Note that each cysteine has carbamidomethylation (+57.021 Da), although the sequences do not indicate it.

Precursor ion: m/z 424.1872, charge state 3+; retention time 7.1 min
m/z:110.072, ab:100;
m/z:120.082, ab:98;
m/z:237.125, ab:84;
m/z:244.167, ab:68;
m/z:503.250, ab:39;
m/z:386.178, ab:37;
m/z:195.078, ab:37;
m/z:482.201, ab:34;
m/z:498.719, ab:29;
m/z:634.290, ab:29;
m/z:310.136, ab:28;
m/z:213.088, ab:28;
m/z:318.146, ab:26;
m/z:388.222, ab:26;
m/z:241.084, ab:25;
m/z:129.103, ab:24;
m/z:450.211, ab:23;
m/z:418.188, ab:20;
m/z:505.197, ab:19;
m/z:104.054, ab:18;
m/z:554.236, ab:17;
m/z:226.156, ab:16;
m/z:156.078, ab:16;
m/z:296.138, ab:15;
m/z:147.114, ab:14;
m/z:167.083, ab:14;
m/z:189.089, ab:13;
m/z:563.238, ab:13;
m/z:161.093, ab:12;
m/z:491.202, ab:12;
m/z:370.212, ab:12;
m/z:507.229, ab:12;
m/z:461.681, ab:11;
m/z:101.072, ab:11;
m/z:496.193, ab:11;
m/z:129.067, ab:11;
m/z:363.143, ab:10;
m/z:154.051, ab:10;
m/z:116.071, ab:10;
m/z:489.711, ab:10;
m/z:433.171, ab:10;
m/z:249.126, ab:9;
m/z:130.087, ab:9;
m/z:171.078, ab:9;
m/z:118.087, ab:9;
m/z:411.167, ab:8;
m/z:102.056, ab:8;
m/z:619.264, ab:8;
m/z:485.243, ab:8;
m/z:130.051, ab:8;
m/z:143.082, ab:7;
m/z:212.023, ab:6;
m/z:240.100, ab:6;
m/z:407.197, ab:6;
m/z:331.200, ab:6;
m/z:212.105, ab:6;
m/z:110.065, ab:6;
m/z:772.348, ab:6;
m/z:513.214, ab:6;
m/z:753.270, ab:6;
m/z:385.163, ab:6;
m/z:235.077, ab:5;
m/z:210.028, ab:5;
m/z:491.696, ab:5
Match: QENGAHMN(deam)GSPK (firm)
Elemental formula: C50H79N17O20S
Monoisotopic mass: 1269.5408 Da
Precursor error: -0.8 ppm
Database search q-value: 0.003
Residues the ladder does not order: Q1-E2, G4-A5
Peak annotations: 147.114 [y1], 244.167 [y2], 331.200 [y3], 388.222 [y4], 503.250 [y5], 634.290 [y6], 386.178 [y7++], 450.211 [y9++], 507.229 [y10++], 129.103 [y1-H2O], 130.087 [y1-NH3], 226.156 [y2-H2O], 370.212 [y4-H2O], 485.243 [y5-H2O], 498.719 [y10-NH3++], 563.238 [y11-NH3++], 240.100 [b2-H2O], 241.084 [b2-NH3], 411.167 [b4-H2O], 482.201 [b5-H2O], 619.264 [b6-H2O], 310.136 [b6-H2O++], 433.171 [b8-H2O++], 461.681 [b9-H2O++], 505.197 [b10-H2O++], 101.072 [a1], 418.188 [precursor-H2O+++], 129.067 [internal GA], 102.056 [imm(E)], 104.054 [imm(M)], 110.072 [imm(H)]

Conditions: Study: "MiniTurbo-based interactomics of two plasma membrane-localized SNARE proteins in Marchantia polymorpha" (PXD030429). The sample derives from Marchantia polymorpha. The peptides result from digestion with trypsin. Fragmentation: HCD; instrument: Q Exactive.